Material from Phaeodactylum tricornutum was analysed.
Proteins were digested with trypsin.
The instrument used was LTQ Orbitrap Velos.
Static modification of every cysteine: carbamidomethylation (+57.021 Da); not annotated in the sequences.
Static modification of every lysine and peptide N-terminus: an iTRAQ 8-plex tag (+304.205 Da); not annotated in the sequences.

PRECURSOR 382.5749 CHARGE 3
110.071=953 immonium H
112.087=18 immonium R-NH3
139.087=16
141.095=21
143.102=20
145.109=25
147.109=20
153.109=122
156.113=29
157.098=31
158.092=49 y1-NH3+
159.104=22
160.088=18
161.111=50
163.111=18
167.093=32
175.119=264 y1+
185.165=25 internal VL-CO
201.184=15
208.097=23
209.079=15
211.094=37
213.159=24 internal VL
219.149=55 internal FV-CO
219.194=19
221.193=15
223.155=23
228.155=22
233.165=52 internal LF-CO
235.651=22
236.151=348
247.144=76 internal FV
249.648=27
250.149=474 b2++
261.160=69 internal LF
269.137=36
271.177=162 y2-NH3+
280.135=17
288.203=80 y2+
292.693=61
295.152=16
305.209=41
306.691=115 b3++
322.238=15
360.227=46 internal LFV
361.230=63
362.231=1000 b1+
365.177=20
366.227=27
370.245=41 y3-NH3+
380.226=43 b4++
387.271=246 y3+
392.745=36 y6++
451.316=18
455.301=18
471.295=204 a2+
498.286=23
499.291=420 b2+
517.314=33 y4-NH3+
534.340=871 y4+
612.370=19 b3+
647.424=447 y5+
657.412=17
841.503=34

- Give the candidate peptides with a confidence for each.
  GHLFVLR - 0.99

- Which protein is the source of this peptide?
  Methyltransferase domain-containing protein (PHATRDRAFT_43435, B7FS82), residues 441 to 447.